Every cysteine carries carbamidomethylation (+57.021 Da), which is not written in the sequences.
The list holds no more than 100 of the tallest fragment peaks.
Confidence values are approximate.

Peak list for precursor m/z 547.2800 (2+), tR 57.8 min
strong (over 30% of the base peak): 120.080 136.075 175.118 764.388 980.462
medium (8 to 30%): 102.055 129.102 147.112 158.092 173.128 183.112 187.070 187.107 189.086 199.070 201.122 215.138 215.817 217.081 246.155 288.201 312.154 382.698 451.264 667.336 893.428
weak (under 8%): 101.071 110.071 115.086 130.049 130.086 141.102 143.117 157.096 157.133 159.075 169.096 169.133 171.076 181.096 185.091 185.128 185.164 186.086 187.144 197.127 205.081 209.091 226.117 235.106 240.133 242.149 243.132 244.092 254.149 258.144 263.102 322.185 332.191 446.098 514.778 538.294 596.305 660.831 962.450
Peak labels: 175.118 (y1), 288.201 (y2), 451.264 (y3), 667.336 (y5), 764.388 (y6), 382.698 (y6 2+), 893.428 (y7), 980.462 (y8), 201.122 (b2), 158.092 (y1-NH3), 962.450 (y8-H2O), 183.112 (b2-H2O), 312.154 (b3-H2O), 173.128 (a2), 157.096 (PS-CO internal), 185.091 (PS internal), 189.086 (SE-CO internal), 199.070 (SE-H2O internal), 217.081 (SE internal), 102.055 (Imm-E), 136.075 (Imm-Y)
Proposed peptides:
#1 ISEPSEYIR [99%]
Modifications: none
Chemical formula: C48H76N12O17
Error: +0.3 ppm
Matched intensity: 61%
Bond coverage: 7 of 8

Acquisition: The peptides come from proteins digested with trypsin. Data were collected on Q Exactive HF.